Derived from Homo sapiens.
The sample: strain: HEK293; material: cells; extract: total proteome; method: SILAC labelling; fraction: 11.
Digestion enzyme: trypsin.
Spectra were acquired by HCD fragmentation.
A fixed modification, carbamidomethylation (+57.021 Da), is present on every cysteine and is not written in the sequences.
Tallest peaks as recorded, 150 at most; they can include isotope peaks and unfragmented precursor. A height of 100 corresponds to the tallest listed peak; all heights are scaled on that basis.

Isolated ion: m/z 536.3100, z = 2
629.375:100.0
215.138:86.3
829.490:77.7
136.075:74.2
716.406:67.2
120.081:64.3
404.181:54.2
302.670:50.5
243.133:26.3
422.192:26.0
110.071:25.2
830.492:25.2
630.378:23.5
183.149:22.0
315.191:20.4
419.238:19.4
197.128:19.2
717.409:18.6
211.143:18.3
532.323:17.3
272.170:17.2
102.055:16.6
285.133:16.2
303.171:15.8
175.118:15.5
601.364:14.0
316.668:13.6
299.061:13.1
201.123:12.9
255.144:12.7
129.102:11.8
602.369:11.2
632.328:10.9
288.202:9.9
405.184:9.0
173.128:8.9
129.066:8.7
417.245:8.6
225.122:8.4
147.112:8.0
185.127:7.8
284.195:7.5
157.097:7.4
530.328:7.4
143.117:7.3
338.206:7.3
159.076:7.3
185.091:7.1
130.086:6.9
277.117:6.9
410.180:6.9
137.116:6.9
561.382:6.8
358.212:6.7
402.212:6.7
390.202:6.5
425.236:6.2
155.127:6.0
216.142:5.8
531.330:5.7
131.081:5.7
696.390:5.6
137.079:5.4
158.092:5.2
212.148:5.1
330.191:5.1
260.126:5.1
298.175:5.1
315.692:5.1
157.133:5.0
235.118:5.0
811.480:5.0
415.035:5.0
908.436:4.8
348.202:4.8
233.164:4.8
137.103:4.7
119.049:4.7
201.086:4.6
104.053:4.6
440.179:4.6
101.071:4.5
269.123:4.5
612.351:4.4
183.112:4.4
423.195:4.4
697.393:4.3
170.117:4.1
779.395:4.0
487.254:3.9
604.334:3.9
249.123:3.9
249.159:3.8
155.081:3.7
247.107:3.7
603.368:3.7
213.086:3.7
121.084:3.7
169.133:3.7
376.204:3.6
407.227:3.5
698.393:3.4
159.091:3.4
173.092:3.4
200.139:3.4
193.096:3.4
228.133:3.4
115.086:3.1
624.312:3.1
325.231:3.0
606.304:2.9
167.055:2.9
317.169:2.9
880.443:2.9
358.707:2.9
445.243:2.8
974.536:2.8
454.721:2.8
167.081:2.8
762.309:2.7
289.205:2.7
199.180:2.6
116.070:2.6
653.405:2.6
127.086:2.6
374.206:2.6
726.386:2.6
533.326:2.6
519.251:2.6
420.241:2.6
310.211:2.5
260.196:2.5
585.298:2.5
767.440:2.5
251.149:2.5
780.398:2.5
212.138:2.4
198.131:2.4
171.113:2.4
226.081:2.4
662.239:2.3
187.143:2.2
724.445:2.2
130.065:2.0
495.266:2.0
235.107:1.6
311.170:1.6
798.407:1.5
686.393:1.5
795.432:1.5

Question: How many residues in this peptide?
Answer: Peptide length = 9 residues.

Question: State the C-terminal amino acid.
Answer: R = arginine.

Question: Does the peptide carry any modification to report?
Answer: Nope.

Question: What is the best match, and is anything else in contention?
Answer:
#1 EILSPLFPR 0.99

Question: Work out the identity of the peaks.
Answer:
- a1, 102.055
- immonium F, 120.081
- immonium F isotope, 121.084
- int. SP-CO, 157.097
- y1-NH3, 158.092
- int. SP-H2O, 167.081
- int. LS-CO, 173.128
- y1, 175.118
- int. LS-H2O, 183.112
- int. PL-CO, 183.149
- int. SP, 185.091
- int. LS, 201.123
- int. PL, 211.143
- int. PL isotope, 212.148
- a2, 215.138
- a2 isotope, 216.142
- b2-H2O, 225.122
- b2, 243.133
- y2-NH3, 255.144
- y2, 272.170
- int. LSP, 298.175
- y5 2+, 315.191
- y5 2+ isotope, 315.692
- b3-H2O, 338.206
- int. PLF, 358.212
- y6 2+, 358.707
- y3-NH3, 402.212
- y3, 419.238
- y3 isotope, 420.241
- b4-H2O, 425.236
- int. SPLF, 445.243
- y4, 532.323
- y4 isotope, 533.326
- y5-NH3, 612.351
- y5, 629.375
- y5 isotope, 630.378
- y6, 716.406
- y6 isotope, 717.409
- y7-H2O, 811.480
- y7, 829.490
- y7 isotope, 830.492